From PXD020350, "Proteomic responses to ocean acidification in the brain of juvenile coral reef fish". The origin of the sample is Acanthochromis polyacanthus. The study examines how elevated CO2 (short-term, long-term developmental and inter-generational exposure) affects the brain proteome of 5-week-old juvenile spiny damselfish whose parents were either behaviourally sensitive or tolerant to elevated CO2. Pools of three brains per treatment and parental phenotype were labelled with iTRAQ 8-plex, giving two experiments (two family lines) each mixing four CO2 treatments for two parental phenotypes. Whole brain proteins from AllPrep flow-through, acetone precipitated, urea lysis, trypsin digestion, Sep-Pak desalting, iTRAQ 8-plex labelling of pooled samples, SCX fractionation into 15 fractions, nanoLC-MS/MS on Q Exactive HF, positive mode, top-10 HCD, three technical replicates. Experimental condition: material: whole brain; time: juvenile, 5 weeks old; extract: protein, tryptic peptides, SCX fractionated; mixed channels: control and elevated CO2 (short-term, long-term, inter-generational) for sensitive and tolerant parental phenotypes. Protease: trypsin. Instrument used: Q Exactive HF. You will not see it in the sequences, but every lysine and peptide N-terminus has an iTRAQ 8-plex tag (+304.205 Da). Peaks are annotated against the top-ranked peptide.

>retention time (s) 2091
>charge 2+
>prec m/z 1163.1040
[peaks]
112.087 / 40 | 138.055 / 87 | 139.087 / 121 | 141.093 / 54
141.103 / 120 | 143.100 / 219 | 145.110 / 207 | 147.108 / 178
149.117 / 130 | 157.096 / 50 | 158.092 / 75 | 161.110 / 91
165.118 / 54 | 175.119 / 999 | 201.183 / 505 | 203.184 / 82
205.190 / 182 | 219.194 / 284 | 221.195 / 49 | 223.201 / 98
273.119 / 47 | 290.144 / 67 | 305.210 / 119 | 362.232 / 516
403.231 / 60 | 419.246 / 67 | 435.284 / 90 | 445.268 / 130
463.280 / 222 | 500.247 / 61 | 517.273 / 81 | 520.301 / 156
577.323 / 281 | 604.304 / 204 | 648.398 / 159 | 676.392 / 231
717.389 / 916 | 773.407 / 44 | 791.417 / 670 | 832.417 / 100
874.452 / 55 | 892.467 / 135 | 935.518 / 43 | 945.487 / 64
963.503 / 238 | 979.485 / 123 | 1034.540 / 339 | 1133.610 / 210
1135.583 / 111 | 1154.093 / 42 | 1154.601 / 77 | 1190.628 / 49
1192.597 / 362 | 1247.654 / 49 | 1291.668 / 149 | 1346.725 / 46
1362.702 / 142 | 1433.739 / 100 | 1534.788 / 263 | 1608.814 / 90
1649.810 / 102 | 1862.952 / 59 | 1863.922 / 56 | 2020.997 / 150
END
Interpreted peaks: 175.119 -> y1; 290.144 -> y2; 403.231 -> y3; 517.273 -> y4; 604.304 -> y5; 717.389 -> y6; 832.417 -> y7; 979.485 -> y8; 1135.583 -> y10; 1192.597 -> y11; 1291.668 -> y12; 1362.702 -> y13; 1433.739 -> y14; 1534.788 -> y15; 1649.810 -> y16; 362.232 -> b1; 463.280 -> b2; 520.301 -> b3; 577.323 -> b4; 676.392 -> b5; 791.417 -> b6; 892.467 -> b7; 963.503 -> b8; 1034.540 -> b9; 1133.610 -> b10; 1190.628 -> b11; 1247.654 -> b12; 1346.725 -> b13; 1608.814 -> b15; 158.092 -> y1-17; 273.119 -> y2-17; 500.247 -> y4-17; 445.268 -> b2-18; 773.407 -> b6-18; 874.452 -> b7-18; 945.487 -> b8-18; 435.284 -> a2; 648.398 -> a5; 1154.093 -> precursor-18(2+); 1154.601 -> precursor-17(2+); 157.096 -> int(GV); 112.087 -> R-17 immonium; 305.210 -> tag ion
Candidate peptides:
#1 GTGGVDTAAVGGVFDISNLDR (99%)
Mass error: +0.8 ppm
Share of listed intensity explained: 74%
Backbone bonds with an ion: 20 of 20
From protein: Creatine kinase U-type, mitochondrial (A0A3Q1FIJ3)
Position in protein: 353-373
Measured neutral mass: 2324.193 Da
Residues the ladder does not order: none